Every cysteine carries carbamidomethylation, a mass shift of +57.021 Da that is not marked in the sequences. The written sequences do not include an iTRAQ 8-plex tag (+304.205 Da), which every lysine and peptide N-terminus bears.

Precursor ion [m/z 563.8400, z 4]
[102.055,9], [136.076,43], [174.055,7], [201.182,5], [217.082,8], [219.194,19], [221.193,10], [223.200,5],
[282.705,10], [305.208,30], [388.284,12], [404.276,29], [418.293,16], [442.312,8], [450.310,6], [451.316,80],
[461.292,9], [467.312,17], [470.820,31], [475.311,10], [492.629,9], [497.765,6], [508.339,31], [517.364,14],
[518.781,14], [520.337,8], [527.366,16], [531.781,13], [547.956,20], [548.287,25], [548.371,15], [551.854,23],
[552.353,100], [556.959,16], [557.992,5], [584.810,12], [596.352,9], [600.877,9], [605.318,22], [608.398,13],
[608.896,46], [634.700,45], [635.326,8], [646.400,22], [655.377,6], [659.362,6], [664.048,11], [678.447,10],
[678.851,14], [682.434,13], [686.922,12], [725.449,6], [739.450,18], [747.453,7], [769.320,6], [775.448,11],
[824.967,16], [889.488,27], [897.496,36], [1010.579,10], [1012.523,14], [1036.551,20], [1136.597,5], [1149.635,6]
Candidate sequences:
#1 VLEENFIYKGK - 99%
Elemental formula: C84[13C]21H170N23[15N]3O27
Precursor error: -1.6 ppm
Cleavages seen: 10 of 10
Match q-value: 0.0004
Precursor neutral mass: 2251.331 Da
Order taken from the database: none
Explained peaks: y1 451.316, y2 508.339, y3²⁺ 470.820, y4²⁺ 552.353, y5²⁺ 608.896, y6²⁺ 682.434, y7²⁺ 739.450, b1 404.276, b2 517.364, b3 646.400, b4 775.448, b5 889.488, b6 1036.551, b7 1149.635, a4 747.453, immonium E 102.055, immonium Y 136.076

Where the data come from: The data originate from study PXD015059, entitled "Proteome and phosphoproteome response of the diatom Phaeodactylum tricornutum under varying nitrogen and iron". The sample material stems from Phaeodactylum tricornutum. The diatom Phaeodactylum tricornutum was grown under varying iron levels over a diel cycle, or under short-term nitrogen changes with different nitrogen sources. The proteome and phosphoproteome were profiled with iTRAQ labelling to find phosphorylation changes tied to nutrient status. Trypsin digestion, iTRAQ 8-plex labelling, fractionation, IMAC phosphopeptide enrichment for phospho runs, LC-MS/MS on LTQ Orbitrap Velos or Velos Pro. Recorded for this sample: material: cells. Proteins were subjected to digestion with trypsin. Acquired on LTQ Orbitrap Velos.